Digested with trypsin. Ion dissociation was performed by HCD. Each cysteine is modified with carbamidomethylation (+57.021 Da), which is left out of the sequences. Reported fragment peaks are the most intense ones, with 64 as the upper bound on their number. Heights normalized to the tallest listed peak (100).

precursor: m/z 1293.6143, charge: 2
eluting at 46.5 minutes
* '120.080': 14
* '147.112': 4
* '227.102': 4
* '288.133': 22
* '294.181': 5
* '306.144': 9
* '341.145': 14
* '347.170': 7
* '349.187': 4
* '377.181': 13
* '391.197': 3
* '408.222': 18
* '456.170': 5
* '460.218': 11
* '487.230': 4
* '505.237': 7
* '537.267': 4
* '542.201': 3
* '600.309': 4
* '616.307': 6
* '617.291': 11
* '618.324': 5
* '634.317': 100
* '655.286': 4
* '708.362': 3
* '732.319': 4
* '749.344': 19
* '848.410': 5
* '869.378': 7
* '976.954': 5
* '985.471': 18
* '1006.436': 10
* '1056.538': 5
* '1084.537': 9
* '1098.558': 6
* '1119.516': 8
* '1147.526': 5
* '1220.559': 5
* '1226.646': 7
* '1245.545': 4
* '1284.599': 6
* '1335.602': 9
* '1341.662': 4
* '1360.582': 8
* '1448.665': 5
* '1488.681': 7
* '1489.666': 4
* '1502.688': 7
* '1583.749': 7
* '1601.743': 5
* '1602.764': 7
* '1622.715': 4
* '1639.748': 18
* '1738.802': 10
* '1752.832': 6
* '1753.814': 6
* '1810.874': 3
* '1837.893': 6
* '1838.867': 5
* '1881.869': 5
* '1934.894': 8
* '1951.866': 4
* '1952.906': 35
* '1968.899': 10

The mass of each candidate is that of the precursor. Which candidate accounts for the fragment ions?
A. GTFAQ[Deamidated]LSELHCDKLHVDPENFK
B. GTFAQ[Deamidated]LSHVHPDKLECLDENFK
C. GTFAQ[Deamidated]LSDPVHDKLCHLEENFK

(A)

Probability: 99%
Explained peaks: [(147.112, "y1 +K"), (294.181, "y2 +F"), (408.222, "y3 +N"), (537.267, "y4 +E"), (634.317, "y5 +P"), (749.344, "y6 +D"), (848.410, "y7 +V"), (985.471, "y8 +H"), (1098.558, "y9 +L"), (1226.646, "y10 +K"), (1341.662, "y11 +D"), (306.144, "b3 +GTF"), (377.181, "b4 +A"), (1245.545, "b11"), (1360.582, "b12 +D"), (1488.681, "b13 +K"), (1601.743, "b14 +L"), (1738.802, "b15 +H"), (1837.893, "b16 +V"), (1952.906, "b17 +D"), (976.954, "b17^2"), (1220.559, "b21^2"), (391.197, "y3-17"), (616.307, "y5-18"), (617.291, "y5-17"), (732.319, "y6-17"), (288.133, "b3-18"), (1583.749, "b14-18"), (1934.894, "b17-18"), (349.187, "a4"), (1284.599, "precursor-18^2"), (227.102, "PE internal"), (341.145, "PEN internal"), (456.170, "DPEN internal"), (120.080, "Imm-F")]